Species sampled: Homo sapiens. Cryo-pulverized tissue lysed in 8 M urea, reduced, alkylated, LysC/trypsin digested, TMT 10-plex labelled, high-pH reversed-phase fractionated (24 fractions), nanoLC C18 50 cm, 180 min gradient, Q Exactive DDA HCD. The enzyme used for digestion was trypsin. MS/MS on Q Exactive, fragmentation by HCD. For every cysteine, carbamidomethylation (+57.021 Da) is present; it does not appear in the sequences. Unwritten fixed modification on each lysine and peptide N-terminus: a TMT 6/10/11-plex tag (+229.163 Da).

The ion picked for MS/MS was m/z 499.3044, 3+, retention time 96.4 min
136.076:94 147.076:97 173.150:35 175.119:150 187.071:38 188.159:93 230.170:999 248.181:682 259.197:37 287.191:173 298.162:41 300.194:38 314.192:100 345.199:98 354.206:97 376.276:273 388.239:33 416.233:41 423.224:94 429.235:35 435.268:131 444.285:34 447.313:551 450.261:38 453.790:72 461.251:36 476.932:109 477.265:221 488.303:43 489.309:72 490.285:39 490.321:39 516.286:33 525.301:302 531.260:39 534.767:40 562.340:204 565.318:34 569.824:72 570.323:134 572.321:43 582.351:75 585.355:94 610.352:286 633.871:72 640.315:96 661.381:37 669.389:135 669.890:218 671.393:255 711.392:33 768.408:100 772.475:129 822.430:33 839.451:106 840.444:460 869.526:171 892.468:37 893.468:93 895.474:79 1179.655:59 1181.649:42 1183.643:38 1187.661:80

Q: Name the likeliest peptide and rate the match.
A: GPSRPPLDAK
ID confidence: confident, 99%

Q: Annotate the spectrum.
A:
- 230.170: whole tag
- 259.197: a(1)
- 287.191: b(1)
- 314.192: b(4)^2
- 354.206: b(5)-NH3^2
- 376.276: y(1)
- 423.224: int. PPLD
- 435.268: y(6)^2
- 447.313: y(2)
- 525.301: b(8)^2
- 562.340: y(3)
- 610.352: b(4)-NH3
- 772.475: y(5)
- 869.526: y(6)

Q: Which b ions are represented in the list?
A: b1, b4 and b8.

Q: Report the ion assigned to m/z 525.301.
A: Identity of m/z 525.301: b(8)^2 - the first 8 residues (GPSRPPLD), charge 2+.

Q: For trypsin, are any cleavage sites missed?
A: The peptide contains none.